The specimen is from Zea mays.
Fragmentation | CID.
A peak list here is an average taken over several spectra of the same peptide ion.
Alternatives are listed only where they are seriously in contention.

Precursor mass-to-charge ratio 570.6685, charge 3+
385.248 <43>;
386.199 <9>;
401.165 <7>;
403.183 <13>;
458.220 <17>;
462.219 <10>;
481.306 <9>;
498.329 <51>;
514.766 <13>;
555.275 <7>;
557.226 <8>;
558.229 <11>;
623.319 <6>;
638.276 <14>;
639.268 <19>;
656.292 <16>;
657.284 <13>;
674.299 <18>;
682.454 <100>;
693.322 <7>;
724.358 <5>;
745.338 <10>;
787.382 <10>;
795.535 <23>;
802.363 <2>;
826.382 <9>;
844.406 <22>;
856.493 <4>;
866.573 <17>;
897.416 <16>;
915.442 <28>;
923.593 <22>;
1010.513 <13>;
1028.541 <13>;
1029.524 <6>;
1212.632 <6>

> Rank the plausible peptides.
SGQQSSVLGALLAIPLR
Probability: 99%

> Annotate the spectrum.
{"y3": 385.248, "y4": 498.329, "y6": 682.454, "y7": 795.535, "y8": 866.573, "y9": 923.593, "b4": 401.165, "b7": 674.299, "b8": 787.382, "b9": 844.406, "b10": 915.442, "b11": 1028.541, "b13": 1212.632, "y4-NH3": 481.306, "b6-H2O": 557.226, "b7-H2O": 656.292, "b7-NH3": 657.284, "b9-H2O": 826.382, "b10-H2O": 897.416, "b11-H2O": 1010.513}

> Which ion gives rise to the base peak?
m/z 682.454 corresponds to y6, i.e. the last 6 residues (LAIPLR), charge 1+.